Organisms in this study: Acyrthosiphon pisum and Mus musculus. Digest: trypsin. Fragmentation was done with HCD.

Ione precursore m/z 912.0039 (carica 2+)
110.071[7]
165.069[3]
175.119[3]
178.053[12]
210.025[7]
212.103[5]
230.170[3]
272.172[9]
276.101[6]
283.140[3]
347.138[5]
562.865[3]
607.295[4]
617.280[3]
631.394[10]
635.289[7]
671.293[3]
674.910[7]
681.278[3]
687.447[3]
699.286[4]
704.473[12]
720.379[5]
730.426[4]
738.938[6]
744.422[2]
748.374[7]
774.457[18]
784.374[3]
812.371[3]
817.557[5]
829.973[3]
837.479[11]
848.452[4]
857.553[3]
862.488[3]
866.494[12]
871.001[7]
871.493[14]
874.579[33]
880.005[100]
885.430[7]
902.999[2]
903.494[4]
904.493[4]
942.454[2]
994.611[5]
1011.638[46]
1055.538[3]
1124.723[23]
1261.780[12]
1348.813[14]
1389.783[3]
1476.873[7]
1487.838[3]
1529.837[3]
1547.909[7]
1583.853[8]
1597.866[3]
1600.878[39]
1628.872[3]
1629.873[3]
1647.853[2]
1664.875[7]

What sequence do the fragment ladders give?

Precursor m/z 912.0039, charge 2+, neutral mass 1821.993 Da.

Here is the y series, read from the C-terminus and starting from water plus a proton (19.018):
y1 175.119: +156.101 = R
y2 272.172: +97.053 = P
y3 704.473: +432.301 = K(+304.21)
y4 817.557: +113.084 = L/I
y5 874.579: +57.022 = G
y6 1011.638: +137.059 = H
y7 1124.723: +113.085 = L/I
y8 1261.780: +137.057 = H
y9 1348.813: +87.033 = S
y10 1476.873: +128.060 = Q
y11 1547.909: +71.036 = A
Subtract the last y ion from the whole peptide (MH+): 275.09 = a gap that may be M(+15.99) + Q (this step gives no order)

Stepping through the b ions from the N-terminus, beginning from a proton (1.007):
b2 276.101: +275.094 = a gap that may be M(+15.99) + Q (this step gives no order)
b3 347.138: +71.037 = A
b ion 699.286: +352.148 = an open gap
b ion 812.371: +113.085 = L/I

Sequence with mass gaps: {275.094}AQSHLHGLK[TMTpro]PR. Leu and Ile weigh the same, so both are written L.

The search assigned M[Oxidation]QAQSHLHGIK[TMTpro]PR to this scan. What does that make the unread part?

275.094 = M[Oxidation]Q (calculated 275.094)
The peptide's calculated mass is 1821.996 Da.

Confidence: 99%
Labelled peaks: imm. H (110.071), y1 (175.119), b2-CH4SO (212.103), y2 (272.172), b2 (276.101), b3-CH4SO (283.140), b3 (347.138), y7++ (562.865), y8++ (631.394), b6-CH4SO (635.289), a6 (671.293), y9++ (674.910), b6-H2O (681.278), y3-NH3 (687.447), b6 (699.286), y3 (704.473), y10-NH3++ (730.426), y10++ (738.938), b7-CH4SO (748.374), y11++ (774.457), a7 (784.374), b7 (812.371), y4 (817.557), y12-NH3++ (829.973), y5-NH3 (857.553), y5 (874.579), precursor-CH4SO++ (880.005), b8-CH4SO (885.430), precursor-H2O++ (902.999), precursor-NH3++ (903.494), b9-CH4SO (942.454), y6-NH3 (994.611), y6 (1011.638), b10-CH4SO (1055.538), y7 (1124.723), y8 (1261.780), y9 (1348.813), y10 (1476.873), b11-CH4SO (1487.838), y11 (1547.909)